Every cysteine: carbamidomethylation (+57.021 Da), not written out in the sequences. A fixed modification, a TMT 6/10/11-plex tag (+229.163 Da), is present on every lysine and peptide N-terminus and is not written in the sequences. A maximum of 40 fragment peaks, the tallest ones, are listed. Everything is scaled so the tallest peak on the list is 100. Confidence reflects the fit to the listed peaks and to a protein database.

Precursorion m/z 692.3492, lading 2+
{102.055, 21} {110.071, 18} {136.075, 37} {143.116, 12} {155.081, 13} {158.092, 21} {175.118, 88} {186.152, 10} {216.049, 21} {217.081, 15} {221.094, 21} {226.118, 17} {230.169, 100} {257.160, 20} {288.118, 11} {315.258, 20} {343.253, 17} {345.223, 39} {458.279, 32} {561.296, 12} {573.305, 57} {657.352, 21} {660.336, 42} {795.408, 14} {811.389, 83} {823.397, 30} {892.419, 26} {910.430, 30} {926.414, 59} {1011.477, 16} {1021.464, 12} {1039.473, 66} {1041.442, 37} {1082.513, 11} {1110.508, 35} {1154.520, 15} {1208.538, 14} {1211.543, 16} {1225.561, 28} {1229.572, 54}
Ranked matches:
- LDDSYSEAVR (prob. 99%)
Calculated mass: 1382.6881 Da | Bonds covered: 9 of 9 | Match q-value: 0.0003 | Organism: Homo sapiens | Order not fixed by the main ion series: none
Explained peaks: Imm-E 102.055 | Imm-Y 136.075 | y1-NH3 158.092 | y1 175.118 | SE internal 217.081 | cleaved tag 230.169 | y2-NH3 257.160 | SEA internal 288.118 | a1 315.258 | b1 343.253 | y3 345.223 | b2 458.279 | y5 561.296 | b3 573.305 | b4 660.336 | a5 795.408 | y7 811.389 | b5 823.397 | b6-H2O 892.419 | b6 910.430 | y8 926.414 | a7 1011.477 | b7-H2O 1021.464 | b7 1039.473 | y9 1041.442 | a8 1082.513 | b8 1110.508

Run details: The origin of the sample is Homo sapiens. Recorded for this sample: material: secretome (cell culture supernatant). Proteins were proteolysed with trypsin. The mass spectrometer used for acquisition was Q Exactive.